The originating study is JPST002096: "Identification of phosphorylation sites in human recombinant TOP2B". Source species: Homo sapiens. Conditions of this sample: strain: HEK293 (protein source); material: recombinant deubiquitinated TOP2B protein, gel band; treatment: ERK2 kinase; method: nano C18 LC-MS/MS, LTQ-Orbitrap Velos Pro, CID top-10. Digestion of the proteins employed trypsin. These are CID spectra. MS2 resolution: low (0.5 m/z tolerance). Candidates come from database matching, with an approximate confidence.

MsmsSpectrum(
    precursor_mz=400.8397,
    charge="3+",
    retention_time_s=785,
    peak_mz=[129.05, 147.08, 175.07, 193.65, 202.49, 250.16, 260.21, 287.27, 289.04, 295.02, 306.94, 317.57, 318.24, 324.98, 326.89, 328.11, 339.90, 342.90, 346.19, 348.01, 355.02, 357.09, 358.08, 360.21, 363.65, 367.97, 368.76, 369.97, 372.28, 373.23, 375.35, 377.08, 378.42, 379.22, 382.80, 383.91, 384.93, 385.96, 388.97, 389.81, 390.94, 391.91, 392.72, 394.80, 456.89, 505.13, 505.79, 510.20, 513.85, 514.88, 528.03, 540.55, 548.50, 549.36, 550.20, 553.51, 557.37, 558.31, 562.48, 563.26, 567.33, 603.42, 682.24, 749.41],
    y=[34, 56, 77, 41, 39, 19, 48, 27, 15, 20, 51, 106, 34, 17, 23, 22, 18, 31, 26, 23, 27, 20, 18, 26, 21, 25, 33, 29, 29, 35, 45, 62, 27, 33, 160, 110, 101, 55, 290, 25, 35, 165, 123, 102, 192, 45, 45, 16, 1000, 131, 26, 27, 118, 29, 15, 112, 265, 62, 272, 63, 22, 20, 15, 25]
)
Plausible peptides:
1) SSNYDDDEKK	very high, 99%
Elemental formula: C48H73N13O23
Precursor mass error: +2.5 ppm
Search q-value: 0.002
Termini: one end was not made by the enzyme
Labelled peaks:
mz,ion
513.85,y8++
557.37,y9++
456.89,y7++
548.50,y9-H2O++
317.57,y5++
394.80,parent-H2O+++
175.07,b2
375.35,y6++
749.41,y6
567.33,b5
682.24,b6